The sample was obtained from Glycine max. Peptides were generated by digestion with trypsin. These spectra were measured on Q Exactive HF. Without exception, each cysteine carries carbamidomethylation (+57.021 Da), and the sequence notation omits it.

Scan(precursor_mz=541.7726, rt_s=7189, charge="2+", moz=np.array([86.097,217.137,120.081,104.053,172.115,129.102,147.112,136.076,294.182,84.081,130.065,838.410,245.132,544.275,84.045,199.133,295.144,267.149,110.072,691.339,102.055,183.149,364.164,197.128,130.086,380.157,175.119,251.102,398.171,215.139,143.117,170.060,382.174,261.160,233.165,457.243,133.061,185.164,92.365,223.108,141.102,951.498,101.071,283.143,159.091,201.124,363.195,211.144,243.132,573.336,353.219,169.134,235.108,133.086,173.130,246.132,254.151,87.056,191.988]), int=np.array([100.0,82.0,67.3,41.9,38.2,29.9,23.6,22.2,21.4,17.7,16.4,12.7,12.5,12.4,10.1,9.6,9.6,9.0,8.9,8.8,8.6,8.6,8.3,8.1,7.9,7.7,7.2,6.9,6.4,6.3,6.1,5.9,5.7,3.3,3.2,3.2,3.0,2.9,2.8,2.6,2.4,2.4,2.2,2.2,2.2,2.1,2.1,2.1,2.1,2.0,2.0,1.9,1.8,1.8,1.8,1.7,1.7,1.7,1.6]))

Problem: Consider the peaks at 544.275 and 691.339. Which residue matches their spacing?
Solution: The gap comes to 147.064. The residue that fits is phenylalanine (F), residue mass 147.068.

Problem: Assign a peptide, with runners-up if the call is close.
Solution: MLFFSYFK
Conf.: secure, 99%

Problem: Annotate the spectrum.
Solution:
- 84.081: imm(K-NH3)
- 86.097: imm(L/I)
- 104.053: imm(M)
- 120.081: imm(F)
- 129.102: y1-H2O
- 130.086: y1-NH3
- 136.076: imm(Y)
- 147.112: y1
- 217.137: a2
- 223.108: internal SY-CO
- 233.165: internal LF-CO
- 235.108: internal FS
- 245.132: b2
- 251.102: internal SY
- 261.160: internal LF
- 267.149: internal FF-CO
- 294.182: y2
- 295.144: internal FF
- 364.164: internal FFS-H2O
- 380.157: internal FSY-H2O
- 382.174: internal FFS
- 398.171: internal FSY
- 457.243: y3
- 544.275: y4
- 691.339: y5
- 838.410: y6
- 951.498: y7

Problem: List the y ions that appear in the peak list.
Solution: y1, y2, y3, y4, y5, y6 and y7.

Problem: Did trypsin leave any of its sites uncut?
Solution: No, none.

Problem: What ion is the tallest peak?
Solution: m/z: 86.097 | Ion: imm(L/I) | Description: the immonium ion of leucine or isoleucine

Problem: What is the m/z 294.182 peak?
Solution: The signal at m/z 294.182 corresponds to y2, namely the last 2 residues (FK), charge 1+.